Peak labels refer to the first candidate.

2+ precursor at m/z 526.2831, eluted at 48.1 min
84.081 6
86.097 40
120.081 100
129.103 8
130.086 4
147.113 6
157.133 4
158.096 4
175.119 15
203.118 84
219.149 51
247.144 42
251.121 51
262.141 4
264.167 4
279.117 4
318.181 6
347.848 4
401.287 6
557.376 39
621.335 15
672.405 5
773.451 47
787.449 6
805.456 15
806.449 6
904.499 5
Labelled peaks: 175.119 [y1], 401.287 [y3], 557.376 [y5], 672.405 [y6], 773.451 [y7], 904.499 [y8], 279.117 [b2], 251.121 [a2], 86.097 [immonium L/I], 120.081 [immonium F]
Rank 1: FMTDGVLLR
Match confidence: very high
Elemental formula: C47H78N12O13S
Calculated mass: 1050.5532 Da
Error: -1.5 ppm
Share of listed intensity explained: 54%
Bonds covered: 6 of 8
Species: Saccharomyces cerevisiae

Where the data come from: Sample origin: Saccharomyces cerevisiae. Proteolysis was carried out with trypsin. Which instrument and fragmentation? Q Exactive and HCD.